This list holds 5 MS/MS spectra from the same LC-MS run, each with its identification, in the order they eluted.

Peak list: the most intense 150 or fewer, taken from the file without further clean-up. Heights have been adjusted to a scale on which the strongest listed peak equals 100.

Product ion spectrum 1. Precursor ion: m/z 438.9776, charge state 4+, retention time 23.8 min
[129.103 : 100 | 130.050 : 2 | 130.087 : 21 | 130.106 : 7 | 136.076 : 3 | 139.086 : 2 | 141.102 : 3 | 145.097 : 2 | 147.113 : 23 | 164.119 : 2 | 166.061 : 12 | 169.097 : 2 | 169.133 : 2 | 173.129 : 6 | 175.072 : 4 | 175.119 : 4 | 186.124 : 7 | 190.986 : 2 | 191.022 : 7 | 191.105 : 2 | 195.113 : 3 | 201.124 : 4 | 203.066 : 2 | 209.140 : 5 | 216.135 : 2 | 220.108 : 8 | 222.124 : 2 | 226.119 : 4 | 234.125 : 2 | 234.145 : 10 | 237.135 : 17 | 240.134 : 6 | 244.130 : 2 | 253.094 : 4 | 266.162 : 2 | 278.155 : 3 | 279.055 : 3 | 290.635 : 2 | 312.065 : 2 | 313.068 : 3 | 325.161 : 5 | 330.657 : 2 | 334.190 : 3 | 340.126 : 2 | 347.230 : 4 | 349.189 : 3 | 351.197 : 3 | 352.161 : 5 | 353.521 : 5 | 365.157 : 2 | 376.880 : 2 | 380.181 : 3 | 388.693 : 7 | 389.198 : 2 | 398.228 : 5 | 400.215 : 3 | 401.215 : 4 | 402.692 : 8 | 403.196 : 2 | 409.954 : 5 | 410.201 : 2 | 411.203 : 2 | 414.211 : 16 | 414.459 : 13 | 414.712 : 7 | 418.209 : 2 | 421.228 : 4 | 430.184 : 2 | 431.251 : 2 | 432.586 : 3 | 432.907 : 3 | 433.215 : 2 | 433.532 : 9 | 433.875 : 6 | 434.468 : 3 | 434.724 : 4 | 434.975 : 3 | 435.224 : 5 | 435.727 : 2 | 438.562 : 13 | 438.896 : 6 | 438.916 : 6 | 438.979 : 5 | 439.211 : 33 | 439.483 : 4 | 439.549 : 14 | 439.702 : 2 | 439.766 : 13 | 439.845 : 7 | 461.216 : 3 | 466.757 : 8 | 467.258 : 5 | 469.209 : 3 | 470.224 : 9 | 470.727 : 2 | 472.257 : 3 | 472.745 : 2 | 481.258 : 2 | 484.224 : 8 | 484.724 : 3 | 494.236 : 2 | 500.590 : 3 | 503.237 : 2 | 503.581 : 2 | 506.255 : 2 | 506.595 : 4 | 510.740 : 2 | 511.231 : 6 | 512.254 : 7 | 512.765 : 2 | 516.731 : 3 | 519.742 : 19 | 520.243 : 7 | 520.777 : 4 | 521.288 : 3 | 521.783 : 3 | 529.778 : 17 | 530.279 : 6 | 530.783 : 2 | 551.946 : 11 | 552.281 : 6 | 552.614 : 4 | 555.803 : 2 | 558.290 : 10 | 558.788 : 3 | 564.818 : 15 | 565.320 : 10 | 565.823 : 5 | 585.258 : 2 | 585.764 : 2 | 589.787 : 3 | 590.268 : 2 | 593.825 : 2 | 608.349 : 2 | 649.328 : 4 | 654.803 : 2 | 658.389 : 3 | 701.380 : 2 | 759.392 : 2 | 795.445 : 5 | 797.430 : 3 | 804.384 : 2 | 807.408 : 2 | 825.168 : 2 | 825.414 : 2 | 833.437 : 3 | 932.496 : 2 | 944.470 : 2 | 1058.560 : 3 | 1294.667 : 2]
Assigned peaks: 147.11 y(1); 234.15 y(2); 347.23 y(3); 833.44 y(7); 529.78 y(9)^2+; 353.52 y(9)^3+; 593.83 y(10)^2+; 506.26 y(13)^3+; 551.95 y(14)^3+; 414.21 y(14)^4+; 237.14 b(2); 352.16 b(3); 129.10 y(1)-H2O; 130.09 y(1)-NH3; 216.14 y(2)-H2O; 351.20 y(6)-NH3^2+; 944.47 y(8)-NH3; 520.78 y(9)-H2O^2+; 209.14 a(2); 434.72 parent-NH3^4+; 438.98 parent^4+; 340.13 int. HDS; 130.11 y(1)-H2O isotope; 414.46 y(14)^4+ isotope; 414.71 y(14)^4+ 2nd isotope; 434.98 parent-NH3^4+ isotope; 435.22 parent-NH3^4+ 2nd isotope; 530.28 y(9)^2+ isotope; 530.78 y(9)^2+ 2nd isotope; 552.28 y(14)^3+ isotope; 552.61 y(14)^3+ 2nd isotope
First choice: VHDSQKPQDQDKLSK (prob. 0.99)
Bonds covered: 9 of 14
Order not shown by the fragments: S4-Q5, P7-Q8, D9-K12

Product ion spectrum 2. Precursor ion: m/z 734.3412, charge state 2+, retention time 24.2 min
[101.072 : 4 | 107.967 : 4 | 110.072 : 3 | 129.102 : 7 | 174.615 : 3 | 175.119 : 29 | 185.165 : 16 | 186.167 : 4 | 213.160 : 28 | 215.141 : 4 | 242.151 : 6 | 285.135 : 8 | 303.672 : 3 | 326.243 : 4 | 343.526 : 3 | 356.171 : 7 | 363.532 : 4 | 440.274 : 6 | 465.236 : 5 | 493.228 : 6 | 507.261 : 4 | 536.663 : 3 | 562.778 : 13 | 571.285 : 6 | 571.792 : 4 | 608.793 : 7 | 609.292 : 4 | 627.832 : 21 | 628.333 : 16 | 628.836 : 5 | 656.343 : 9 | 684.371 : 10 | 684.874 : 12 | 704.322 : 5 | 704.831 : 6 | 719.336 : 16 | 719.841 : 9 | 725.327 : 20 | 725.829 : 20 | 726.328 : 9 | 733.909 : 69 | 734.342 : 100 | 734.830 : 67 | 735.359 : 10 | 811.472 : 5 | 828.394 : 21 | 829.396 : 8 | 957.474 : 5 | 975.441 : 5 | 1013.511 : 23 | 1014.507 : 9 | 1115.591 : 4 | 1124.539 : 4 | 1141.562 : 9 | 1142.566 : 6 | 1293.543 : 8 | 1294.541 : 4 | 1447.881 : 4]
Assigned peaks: 175.12 y(1); 975.44 y(8); 285.14 b(2); 356.17 b(3); 493.23 b(4); 719.34 b(6); 1293.54 b(11); 465.24 a(4); 725.33 parent-H2O^2+; 734.34 parent^2+; 110.07 Imm-H; 725.83 parent-H2O^2+ isotope; 726.33 parent-H2O^2+ 2nd isotope; 1294.54 b(11) isotope
First choice: FHAHPESSERDR (prob. 0.90)
Bonds covered: 5 of 11
Order not shown by the fragments: F1-H2, P5-E6, S7-D11
Probable co-eluting peptide: VLLQGKGDSEHKR/2 at m/z 733.91, with 213.16 b(2); 326.24 b(3); 440.27 y(3); 656.34 y(5); 811.47 b(8); 828.39 y(7); 1013.51 y(9); 1141.56 y(10)

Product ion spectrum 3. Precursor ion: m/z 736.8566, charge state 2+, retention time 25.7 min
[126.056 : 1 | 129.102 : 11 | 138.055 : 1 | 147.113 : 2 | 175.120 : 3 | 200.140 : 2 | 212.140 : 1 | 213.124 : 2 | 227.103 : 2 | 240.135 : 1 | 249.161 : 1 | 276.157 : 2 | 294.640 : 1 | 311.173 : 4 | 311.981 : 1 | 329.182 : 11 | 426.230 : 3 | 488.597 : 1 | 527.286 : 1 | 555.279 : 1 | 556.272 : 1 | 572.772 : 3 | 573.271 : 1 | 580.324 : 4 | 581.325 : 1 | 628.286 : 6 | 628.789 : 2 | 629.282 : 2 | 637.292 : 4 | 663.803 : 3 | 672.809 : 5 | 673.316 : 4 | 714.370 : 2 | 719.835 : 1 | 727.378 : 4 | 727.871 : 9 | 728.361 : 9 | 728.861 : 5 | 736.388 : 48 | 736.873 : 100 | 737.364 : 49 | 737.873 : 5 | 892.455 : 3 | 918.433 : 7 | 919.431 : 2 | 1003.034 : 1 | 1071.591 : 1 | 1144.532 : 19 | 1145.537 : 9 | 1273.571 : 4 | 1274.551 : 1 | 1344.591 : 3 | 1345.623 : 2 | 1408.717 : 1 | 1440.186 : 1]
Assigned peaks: 147.11 y(1); 276.16 y(2); 918.43 y(7); 1144.53 y(9); 572.77 y(9)^2+; 1273.57 y(10); 637.29 y(10)^2+; 1344.59 y(11); 672.81 y(11)^2+; 200.14 b(2); 329.18 b(3); 426.23 b(4); 555.28 b(5); 663.80 b(11)^2+; 129.10 y(1)-H2O; 628.29 y(10)-H2O^2+; 311.17 b(3)-H2O; 527.29 a(5); 227.10 int. EP; 573.27 y(9)^2+ isotope; 628.79 y(10)-H2O^2+ isotope; 673.32 y(11)^2+ isotope; 919.43 y(7) isotope; 1145.54 y(9) isotope
First choice: KAEPEPMREEEK (prob. 0.99)
Bonds covered: 7 of 11
Order not shown by the fragments: P6-E10

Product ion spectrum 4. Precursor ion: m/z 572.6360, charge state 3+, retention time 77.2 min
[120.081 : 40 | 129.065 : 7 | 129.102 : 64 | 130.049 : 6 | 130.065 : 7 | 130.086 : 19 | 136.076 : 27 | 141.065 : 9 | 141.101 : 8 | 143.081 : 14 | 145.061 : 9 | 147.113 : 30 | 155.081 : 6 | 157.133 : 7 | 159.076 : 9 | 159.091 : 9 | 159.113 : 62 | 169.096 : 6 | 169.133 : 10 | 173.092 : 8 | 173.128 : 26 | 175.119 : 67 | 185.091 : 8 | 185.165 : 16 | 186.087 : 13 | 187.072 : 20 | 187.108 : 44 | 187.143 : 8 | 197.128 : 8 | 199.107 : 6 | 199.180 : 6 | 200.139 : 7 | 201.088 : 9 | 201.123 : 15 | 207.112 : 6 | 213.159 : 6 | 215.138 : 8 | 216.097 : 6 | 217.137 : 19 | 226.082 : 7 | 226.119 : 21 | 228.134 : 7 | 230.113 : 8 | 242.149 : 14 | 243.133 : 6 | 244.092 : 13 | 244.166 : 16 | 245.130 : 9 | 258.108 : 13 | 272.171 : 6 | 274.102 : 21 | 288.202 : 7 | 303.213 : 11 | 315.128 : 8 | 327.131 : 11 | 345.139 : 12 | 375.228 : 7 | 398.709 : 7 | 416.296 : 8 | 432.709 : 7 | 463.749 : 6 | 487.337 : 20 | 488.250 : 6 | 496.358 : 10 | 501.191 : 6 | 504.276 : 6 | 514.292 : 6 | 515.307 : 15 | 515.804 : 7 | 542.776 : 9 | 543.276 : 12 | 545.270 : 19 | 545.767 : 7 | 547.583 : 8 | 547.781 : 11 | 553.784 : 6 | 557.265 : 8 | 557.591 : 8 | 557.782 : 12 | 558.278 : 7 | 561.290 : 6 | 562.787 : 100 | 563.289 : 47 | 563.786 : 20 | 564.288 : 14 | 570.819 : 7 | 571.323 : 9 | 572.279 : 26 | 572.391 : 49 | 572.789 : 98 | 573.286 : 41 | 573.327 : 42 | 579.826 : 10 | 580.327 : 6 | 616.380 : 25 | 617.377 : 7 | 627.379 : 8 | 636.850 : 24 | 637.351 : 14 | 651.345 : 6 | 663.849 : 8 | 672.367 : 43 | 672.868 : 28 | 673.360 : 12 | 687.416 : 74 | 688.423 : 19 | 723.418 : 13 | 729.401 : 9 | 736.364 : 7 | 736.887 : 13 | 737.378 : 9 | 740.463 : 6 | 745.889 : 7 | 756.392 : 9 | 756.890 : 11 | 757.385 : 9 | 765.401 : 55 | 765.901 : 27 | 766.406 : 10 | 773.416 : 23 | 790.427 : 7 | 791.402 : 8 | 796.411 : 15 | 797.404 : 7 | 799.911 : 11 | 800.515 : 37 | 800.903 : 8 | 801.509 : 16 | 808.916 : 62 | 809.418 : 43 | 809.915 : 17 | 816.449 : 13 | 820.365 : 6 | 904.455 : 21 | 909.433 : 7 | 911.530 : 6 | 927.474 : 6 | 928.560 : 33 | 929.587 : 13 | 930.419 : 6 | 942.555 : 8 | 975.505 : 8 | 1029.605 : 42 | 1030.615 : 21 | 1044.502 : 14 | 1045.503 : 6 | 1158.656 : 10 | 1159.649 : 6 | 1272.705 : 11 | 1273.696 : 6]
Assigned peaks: 175.12 y(1); 303.21 y(2); 416.30 y(3); 487.34 y(4); 616.38 y(5); 687.42 y(6); 928.56 y(8); 1029.61 y(9); 515.31 y(9)^2+; 1158.66 y(10); 579.83 y(10)^2+; 1272.71 y(11); 636.85 y(11)^2+; 672.37 y(12)^2+; 736.89 y(13)^2+; 765.40 y(14)^2+; 808.92 y(15)^2+; 187.11 b(2); 200.14 y(3)-NH3^2+; 911.53 y(8)-NH3; 570.82 y(10)-H2O^2+; 663.85 y(12)-NH3^2+; 756.39 y(14)-H2O^2+; 756.89 y(14)-NH3^2+; 799.91 y(15)-H2O^2+; 169.10 b(2)-H2O; 226.12 b(3)-H2O; 159.11 a(2); 258.11 int. GEA; 274.10 int. SGE; 315.13 int. EAN; 327.13 int. NET-H2O; 345.14 int. NET; 515.80 y(9)^2+ isotope; 571.32 y(10)-H2O^2+ isotope; 580.33 y(10)^2+ isotope; 617.38 y(5) isotope; 637.35 y(11)^2+ isotope; 672.87 y(12)^2+ isotope; 688.42 y(6) isotope; 757.39 y(14)-NH3^2+ isotope; 765.90 y(14)^2+ isotope; 766.41 y(14)^2+ 2nd isotope; 809.42 y(15)^2+ isotope; 809.92 y(15)^2+ 2nd isotope; 1030.62 y(9) isotope
First choice: VSGEANETQIAEALKR (prob. 0.99)
Bonds covered: 14 of 15
Order not shown by the fragments: Q9-I10

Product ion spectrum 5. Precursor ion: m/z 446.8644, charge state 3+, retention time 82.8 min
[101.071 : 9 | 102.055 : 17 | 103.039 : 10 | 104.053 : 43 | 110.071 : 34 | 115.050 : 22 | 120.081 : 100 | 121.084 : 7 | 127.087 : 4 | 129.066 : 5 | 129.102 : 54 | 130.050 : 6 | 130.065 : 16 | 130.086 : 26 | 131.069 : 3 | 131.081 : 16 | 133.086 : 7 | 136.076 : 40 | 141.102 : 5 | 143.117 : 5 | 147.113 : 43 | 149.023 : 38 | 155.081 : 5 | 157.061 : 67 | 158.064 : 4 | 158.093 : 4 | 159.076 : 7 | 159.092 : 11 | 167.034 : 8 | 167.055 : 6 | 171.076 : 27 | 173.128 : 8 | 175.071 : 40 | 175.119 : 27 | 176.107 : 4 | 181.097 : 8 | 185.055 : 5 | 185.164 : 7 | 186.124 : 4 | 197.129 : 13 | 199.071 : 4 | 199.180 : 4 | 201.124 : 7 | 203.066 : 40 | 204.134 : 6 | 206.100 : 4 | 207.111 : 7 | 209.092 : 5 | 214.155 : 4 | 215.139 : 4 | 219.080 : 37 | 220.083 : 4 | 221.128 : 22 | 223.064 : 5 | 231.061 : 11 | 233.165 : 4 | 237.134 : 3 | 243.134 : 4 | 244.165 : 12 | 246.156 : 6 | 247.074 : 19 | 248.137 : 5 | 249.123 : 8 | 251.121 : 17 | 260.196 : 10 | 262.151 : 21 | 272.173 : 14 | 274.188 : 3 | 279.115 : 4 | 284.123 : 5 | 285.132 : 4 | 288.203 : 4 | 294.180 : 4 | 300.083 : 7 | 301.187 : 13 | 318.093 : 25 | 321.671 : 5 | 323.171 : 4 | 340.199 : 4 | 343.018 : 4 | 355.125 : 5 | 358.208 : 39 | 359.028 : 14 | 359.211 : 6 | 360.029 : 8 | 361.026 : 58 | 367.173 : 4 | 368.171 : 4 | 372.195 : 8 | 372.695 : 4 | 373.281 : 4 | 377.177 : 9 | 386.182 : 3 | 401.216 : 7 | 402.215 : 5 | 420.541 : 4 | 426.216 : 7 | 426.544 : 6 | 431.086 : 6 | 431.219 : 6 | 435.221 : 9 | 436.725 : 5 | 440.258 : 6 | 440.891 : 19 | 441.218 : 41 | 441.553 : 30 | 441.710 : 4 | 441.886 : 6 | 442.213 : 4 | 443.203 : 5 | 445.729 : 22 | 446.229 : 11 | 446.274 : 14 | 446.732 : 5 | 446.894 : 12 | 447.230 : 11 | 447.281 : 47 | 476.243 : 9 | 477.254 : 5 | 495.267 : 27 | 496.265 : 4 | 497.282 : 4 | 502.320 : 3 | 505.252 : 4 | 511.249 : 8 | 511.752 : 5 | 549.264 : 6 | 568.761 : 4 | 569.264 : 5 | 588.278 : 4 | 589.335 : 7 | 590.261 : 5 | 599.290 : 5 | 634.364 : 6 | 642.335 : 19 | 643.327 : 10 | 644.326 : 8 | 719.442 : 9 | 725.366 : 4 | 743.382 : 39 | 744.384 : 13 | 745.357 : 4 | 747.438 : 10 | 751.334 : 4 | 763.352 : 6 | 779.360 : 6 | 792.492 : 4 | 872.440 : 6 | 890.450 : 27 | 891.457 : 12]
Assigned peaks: 147.11 y(1); 204.13 y(2); 301.19 y(3); 358.21 y(4); 495.27 y(5); 248.14 y(5)^2+; 642.34 y(6); 321.67 y(6)^2+; 743.38 y(7); 372.20 y(7)^2+; 890.45 y(8); 511.25 y(9)^2+; 568.76 y(10)^2+; 203.07 b(2); 318.09 b(3); 129.10 y(1)-H2O; 130.09 y(1)-NH3; 186.12 y(2)-H2O; 340.20 y(4)-H2O; 725.37 y(7)-H2O; 872.44 y(8)-H2O; 436.73 y(8)-H2O^2+; 185.06 b(2)-H2O; 300.08 b(3)-H2O; 175.07 a(2); 368.17 int. TFH-H2O; 386.18 int. TFH; 443.20 int. TFHG; 104.05 Imm-M; 110.07 Imm-H; 120.08 Imm-F; 121.08 Imm-F isotope; 359.21 y(4) isotope; 372.70 y(7)^2+ isotope; 511.75 y(9)^2+ isotope; 569.26 y(10)^2+ isotope; 744.38 y(7) isotope; 891.46 y(8) isotope
First choice: SDDMFTFHGPGK (prob. 0.99)
Bonds covered: 10 of 11
Order not shown by the fragments: S1-D2

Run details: Species in the dataset: Homo sapiens and Mus musculus. Proteins were cut into peptides with trypsin. Acquisition instrument: Q Exactive.